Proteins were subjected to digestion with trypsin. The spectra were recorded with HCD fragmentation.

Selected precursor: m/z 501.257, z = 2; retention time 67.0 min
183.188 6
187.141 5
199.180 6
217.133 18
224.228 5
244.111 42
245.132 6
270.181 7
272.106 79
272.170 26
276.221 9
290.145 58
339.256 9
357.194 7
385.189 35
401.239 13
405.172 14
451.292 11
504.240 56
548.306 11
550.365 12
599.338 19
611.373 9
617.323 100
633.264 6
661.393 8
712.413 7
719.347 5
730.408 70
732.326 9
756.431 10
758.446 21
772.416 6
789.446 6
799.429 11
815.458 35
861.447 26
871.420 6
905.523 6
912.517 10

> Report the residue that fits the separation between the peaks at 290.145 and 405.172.
Measured gap 115.027 versus residue mass 115.027: a match to aspartate (D).

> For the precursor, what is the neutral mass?
The m/z less the proton mass (1.00728), all multiplied by 2, is 1000.499 Da.

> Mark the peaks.
290.15 (y2), 405.17 (y3), 504.24 (y4), 617.32 (y5), 730.41 (y6), 861.45 (y7), 272.11 (b2), 385.19 (b3), 244.11 (a2), 357.19 (a3), 245.13 (int(ML))

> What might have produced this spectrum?
(+43.01)-PMLLVDDR
Estimated confidence: very strong
Competing matches: none found

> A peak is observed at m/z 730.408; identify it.
The ion at m/z 730.408 is y6, corresponding to the last 6 residues (LLVDDR), charge 1+.